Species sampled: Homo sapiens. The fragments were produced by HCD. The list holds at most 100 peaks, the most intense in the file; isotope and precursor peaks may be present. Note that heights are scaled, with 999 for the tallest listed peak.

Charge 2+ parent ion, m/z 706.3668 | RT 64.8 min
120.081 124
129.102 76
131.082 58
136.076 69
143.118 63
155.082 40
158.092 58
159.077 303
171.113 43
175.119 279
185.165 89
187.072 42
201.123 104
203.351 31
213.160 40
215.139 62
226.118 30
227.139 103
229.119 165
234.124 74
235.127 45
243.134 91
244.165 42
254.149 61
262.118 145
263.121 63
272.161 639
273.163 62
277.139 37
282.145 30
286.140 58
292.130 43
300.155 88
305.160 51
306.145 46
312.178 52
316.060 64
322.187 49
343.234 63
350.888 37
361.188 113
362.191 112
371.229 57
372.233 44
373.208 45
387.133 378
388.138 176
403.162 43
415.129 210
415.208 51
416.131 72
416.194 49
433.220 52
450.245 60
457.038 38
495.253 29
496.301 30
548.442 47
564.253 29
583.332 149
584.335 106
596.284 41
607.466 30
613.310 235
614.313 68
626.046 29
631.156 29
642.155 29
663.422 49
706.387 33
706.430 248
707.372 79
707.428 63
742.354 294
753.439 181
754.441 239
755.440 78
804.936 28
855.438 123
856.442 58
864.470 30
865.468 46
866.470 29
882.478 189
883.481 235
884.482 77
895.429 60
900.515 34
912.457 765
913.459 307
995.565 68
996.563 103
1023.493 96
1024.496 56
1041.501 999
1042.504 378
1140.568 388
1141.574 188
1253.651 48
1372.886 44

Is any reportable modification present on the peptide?
Modifications to report: none.

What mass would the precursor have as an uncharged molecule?
1410.719 Da [(m/z − 1.00728) × 2].

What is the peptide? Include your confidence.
{"TGLVEGLEYQFR": "confident, 99%"}

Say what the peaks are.
120.081,Imm-F
131.082,a2
136.076,Imm-Y
143.118,GL-CO internal
158.092,y1-NH3
159.077,b2
171.113,GL internal
175.119,y1
185.165,LV-CO internal
187.072,EG internal
201.123,VE-CO internal
213.160,LV internal
215.139,LE-CO internal
229.119,VE internal
243.134,LE internal
244.165,a3
254.149,b3-H2O
272.161,b3
273.163,b3 iso1
282.145,EGL-H2O internal
286.140,VEG internal
292.130,YQ internal
300.155,EGL internal
305.160,y2-NH3
322.187,y2
343.234,a4
371.229,b4
433.220,y3-NH3
450.245,y3
596.284,y4-NH3
613.310,y4
614.313,y4 iso1
742.354,y5
855.438,y6
856.442,y6 iso1
895.429,y7-NH3
912.457,y7
913.459,y7 iso1
1023.493,y8-H2O
1024.496,y8-H2O iso1
1041.501,y8
1042.504,y8 iso1
1140.568,y9
1141.574,y9 iso1
1253.651,y10

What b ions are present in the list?
b2, b3 and b4.